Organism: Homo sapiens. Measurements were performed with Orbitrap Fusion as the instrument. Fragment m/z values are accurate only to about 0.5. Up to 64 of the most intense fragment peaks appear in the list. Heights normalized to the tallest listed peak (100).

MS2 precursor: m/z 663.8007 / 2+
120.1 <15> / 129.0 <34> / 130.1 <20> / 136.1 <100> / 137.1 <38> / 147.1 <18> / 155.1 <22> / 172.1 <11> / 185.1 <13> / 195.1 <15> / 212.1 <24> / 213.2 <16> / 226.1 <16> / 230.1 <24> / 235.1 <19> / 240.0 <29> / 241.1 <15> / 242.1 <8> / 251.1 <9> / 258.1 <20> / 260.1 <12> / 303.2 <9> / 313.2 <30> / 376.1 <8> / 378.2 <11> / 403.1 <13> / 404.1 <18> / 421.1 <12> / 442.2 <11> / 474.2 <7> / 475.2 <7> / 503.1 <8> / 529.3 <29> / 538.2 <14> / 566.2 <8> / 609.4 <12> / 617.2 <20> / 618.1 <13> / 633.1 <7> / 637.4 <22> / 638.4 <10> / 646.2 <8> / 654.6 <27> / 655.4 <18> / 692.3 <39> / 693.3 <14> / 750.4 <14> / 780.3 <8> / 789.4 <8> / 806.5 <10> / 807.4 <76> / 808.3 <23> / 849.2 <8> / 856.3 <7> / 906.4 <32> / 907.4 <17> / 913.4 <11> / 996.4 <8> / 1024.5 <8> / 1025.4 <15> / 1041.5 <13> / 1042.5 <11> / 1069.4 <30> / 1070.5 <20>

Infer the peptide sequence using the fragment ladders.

For precursor m/z 663.8007 and charge 2+: neutral mass 1325.587 Da.

y ladder, read from the C-terminal end, beginning with water plus a proton (19.018):
y ion 155.1: +136.1 = unidentified residues
y ion 226.1: +71.0 = A
y ion 313.2: +87.1 = S
y ion 442.2: +129.0 = E
y ion 529.3: +87.1 = S
y ion 692.3: +163.0 = Y
y ion 807.4: +115.1 = D
y ion 906.4: +99.0 = V
y ion 1069.4: +163.0 = Y
Going from the last y ion to the whole peptide (MH+): 257.2 = a gap that may be A + W, or C(+57.02) + P, or E + K/Q, or R + T (this step gives no order)

The b-ion series, read from the N-terminus, with a start of 1.007 (one proton):
b2 258.1: +257.1 = a gap that may be A + W, or C(+57.02) + P, or E + K/Q, or R + T (this step gives no order)
b3 421.1: +163.0 = Y

The steps fix {257.1}YVDYSESA{136.1}, where a mass stands for residues that they leave open.

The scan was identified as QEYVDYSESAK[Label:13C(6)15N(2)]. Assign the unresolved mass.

257.1: QE, 257.101 by calculation
136.1: K[Label:13C(6)15N(2)], 136.109 by calculation
Its calculated mass is 1325.587 Da, and the precursor gives 1325.587.

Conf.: confident, 99%
Labelled peaks: y1 at 155.1 | y2 at 226.1 | y3 at 313.2 | y4 at 442.2 | y5 at 529.3 | y6 at 692.3 | y7 at 807.4 | y8 at 906.4 | y9 at 1069.4 | b2 at 258.1 | b3 at 421.1 | y7-H2O at 789.4 | b2-H2O at 240.0 | b3-H2O at 403.1 | b3-NH3 at 404.1 | b4-NH3 at 503.1 | b5-H2O at 617.2 | b6-H2O at 780.3 | b8-H2O at 996.4 | a2 at 230.1 | precursor-H2O 2+ at 654.6 | immonium Y at 136.1 | y6 13C at 693.3 | y7 13C at 808.3 | y8 13C at 907.4 | y9 13C at 1070.5